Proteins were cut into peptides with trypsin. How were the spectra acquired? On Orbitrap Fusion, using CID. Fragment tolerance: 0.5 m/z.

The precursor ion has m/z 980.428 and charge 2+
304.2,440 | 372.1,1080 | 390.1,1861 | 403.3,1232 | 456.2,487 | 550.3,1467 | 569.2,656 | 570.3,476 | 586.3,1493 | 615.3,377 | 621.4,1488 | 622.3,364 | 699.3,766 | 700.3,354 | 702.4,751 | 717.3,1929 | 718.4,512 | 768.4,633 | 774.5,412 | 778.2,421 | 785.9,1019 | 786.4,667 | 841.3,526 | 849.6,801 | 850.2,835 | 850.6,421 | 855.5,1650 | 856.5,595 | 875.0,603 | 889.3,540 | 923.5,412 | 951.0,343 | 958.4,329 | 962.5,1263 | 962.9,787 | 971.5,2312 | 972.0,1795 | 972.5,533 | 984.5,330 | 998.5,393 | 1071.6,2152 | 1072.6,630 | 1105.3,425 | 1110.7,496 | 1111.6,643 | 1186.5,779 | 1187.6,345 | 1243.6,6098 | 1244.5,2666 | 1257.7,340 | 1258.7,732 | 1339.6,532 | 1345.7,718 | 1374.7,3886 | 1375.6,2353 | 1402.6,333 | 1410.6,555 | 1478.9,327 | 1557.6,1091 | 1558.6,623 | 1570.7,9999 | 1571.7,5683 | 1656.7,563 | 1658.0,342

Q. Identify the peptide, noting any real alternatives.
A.
* C[Carbamidomethyl]TQPVMGDSESFAFVER (prob. 99%)

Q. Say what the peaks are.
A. y2 at 304.2 | y3 at 403.3 | y4 at 550.3 | y5 at 621.4 | y6 at 768.4 | y7 at 855.5 | y8 at 984.5 | y9 at 1071.6 | y10 at 1186.5 | y11 at 1243.6 | y12 at 1374.7 | y14 at 1570.7 | y14 2+ at 785.9 | y15 2+ at 850.2 | b3 at 390.1 | b5 at 586.3 | b6 at 717.3 | b7 at 774.5 | b8 at 889.3 | b10 at 1105.3 | b12 at 1339.6 | b13 at 1410.6 | b14 at 1557.6 | b15 at 1656.7 | b3-H2O at 372.1 | b5-NH3 at 569.2 | b6-H2O at 699.3 | b9-H2O at 958.4 | parent-H2O 2+ at 971.5 | b6 iso1 at 718.4 | y7 iso1 at 856.5 | y9 iso1 at 1072.6 | y10 iso1 at 1187.6 | y11 iso1 at 1244.5 | y12 iso1 at 1375.6 | b14 iso1 at 1558.6 | y14 iso1 at 1571.7

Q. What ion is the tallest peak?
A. The signal at m/z 1570.7 corresponds to y14, namely the last 14 residues (PVMGDSESFAFVER), charge 1+.